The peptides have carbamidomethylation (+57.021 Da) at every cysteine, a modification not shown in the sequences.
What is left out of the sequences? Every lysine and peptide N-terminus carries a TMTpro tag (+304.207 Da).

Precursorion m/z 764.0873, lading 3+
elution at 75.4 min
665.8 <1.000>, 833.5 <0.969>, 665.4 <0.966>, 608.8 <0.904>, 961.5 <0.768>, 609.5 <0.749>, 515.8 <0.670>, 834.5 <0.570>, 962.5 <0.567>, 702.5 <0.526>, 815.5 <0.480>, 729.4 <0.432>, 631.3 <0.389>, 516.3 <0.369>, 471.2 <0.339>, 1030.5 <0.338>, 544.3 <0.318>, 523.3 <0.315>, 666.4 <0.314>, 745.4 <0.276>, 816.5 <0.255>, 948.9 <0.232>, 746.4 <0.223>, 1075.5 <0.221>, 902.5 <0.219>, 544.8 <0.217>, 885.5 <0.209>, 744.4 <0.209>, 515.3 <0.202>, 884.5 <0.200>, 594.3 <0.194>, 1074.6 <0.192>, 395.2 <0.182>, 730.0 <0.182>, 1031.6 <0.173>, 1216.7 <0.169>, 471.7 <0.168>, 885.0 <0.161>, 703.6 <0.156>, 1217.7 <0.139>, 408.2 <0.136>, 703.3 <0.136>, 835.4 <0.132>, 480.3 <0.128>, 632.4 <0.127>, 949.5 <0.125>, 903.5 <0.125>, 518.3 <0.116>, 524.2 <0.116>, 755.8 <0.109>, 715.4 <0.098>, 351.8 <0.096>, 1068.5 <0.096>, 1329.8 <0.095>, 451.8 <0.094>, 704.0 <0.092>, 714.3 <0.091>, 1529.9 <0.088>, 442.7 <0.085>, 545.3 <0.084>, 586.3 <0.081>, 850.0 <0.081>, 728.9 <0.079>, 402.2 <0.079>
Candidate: AAAIALSGAGEIQAPAAGAYGR, probability 99%
Precursor mass error: -0.0 ppm
Intensity explained: 67%
Bonds covered: 14 of 21
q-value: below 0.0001
Taxon: Streptomyces formicae
Precursor neutral mass: 2289.240 Da
Order taken from the database: A1-A3, I4-A5, A14-P15, G18-A19, Y20-R22
Peak identities:
- b5^2+, 351.8
- y3, 395.2
- b7^2+, 451.8
- b8^2+, 480.3
- b9^2+, 515.8
- b3, 518.3
- y5, 523.3
- y5 isotope, 524.2
- b10^2+, 544.3
- y6, 594.3
- b11^2+, 608.8
- y7, 665.4
- b12^2+ or y14^2+, 665.8
- b5, 702.5
- b13^2+, 729.4
- y8-H2O, 744.4
- y8-NH3, 745.4
- b6, 815.5
- b6 isotope, 816.5
- y9, 833.5
- y9 isotope, 834.5
- b17^2+, 885.0
- b7, 902.5
- b7 isotope, 903.5
- b19^2+ or y21-H2O^2+, 948.9
- y10, 961.5
- y10 isotope, 962.5
- b9 or b20^2+, 1030.5
- y11, 1074.6
- b11, 1216.7
- b11 isotope, 1217.7
- b12, 1329.8

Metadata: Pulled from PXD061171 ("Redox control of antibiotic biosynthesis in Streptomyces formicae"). Material from Streptomyces formicae was analysed. Enzyme: trypsin. Spectra from Orbitrap Eclipse, fragmentation method CID. MS2 resolution: low (0.5 m/z tolerance).